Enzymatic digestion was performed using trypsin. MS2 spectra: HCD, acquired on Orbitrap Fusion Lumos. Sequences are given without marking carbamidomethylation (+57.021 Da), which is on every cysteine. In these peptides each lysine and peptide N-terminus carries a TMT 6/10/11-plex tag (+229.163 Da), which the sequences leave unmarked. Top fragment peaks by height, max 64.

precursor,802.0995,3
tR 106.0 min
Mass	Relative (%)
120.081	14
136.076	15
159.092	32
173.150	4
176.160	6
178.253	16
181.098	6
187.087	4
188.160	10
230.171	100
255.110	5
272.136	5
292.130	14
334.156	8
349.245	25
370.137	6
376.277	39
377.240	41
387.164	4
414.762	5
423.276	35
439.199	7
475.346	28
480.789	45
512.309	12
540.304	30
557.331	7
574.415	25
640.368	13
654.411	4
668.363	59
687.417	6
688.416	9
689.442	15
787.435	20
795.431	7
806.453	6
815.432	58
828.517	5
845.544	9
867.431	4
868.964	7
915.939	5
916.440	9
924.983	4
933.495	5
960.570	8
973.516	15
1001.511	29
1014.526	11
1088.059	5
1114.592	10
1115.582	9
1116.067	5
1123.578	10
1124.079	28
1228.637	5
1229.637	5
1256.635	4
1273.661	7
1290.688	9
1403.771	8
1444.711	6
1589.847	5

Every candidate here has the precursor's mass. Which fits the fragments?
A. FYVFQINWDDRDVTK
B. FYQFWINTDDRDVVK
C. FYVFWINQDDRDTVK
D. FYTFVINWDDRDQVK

B, sequence FYQFWINTDDRDVVK.

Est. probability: 99%
Peak labels: y1 (376.277), y2 (475.346), y3 (574.415), y4 (689.442), y5 (845.544), y5++ (423.276), y6 (960.570), y6++ (480.789), y9 (1290.688), y10 (1403.771), y11 (1589.847), y11++ (795.431), y12++ (868.964), y14++ (1014.526), b1 (377.240), b2 (540.304), b3 (668.363), b4 (815.432), b5 (1001.511), b6 (1114.592), b7 (1228.637), b9 (1444.711), b12++ (915.939), y5-NH3 (828.517), y5-NH3++ (414.762), y9-NH3 (1273.661), a1 (349.245), a2 (512.309), a3 (640.368), a4 (787.435), a5 (973.516), int DR (272.136), int YQ (292.130), int FW (334.156), int DDR (387.164), int YQF (439.199), imm F (120.081), imm Y (136.076), imm W (159.092), tag ion (230.171), b12++ iso1 (916.440), b7 iso1 (1229.637)